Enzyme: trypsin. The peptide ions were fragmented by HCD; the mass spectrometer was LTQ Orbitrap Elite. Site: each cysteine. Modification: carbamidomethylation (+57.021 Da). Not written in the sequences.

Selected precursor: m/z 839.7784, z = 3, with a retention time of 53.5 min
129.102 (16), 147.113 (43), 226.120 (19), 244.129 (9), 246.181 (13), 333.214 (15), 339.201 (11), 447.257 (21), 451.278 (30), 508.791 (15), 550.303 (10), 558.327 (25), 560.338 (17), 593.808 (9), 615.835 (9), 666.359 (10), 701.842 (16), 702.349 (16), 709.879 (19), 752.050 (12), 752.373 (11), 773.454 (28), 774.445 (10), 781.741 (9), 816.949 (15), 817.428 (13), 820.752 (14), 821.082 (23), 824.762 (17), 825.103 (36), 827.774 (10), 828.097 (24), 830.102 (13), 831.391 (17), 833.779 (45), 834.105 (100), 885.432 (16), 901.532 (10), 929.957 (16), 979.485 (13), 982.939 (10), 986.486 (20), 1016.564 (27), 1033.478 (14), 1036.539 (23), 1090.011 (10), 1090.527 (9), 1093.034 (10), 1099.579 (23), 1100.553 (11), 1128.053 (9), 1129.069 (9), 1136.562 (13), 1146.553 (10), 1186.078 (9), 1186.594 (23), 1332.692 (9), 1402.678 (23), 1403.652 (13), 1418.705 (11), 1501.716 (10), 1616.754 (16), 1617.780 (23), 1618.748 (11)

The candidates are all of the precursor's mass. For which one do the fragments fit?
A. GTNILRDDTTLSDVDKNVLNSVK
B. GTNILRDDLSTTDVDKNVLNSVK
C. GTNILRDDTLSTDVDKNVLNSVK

(C)
Matched b and y ions per candidate: 21 for A, 23 for B and 26 for C.

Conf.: 99%
Ion assignments:
y1-H2O 129.102
y1 147.113
int. DK 244.129
y2 246.181
y3 333.214
y4 447.257
y8 2+ 451.278
y9 2+ 508.791
y10 2+ 558.327
y5 560.338
b11 2+ 593.808
y11 2+ 615.835
y12 2+ 666.359
b13 2+ 701.842
b13 2+ isotope 702.349
y13 2+ 709.879
y7 773.454
y15 2+ 816.949
p-H2O 3+ 833.779
p-NH3 3+ 834.105
b8 885.432
y8 901.532
b17 2+ 929.957
b18 2+ 979.485
b9 986.486
y9 1016.564
b10 1099.579
b21-NH3 2+ 1128.053
b21 2+ 1136.562
b11 1186.594
b13 1402.678
b15 1616.754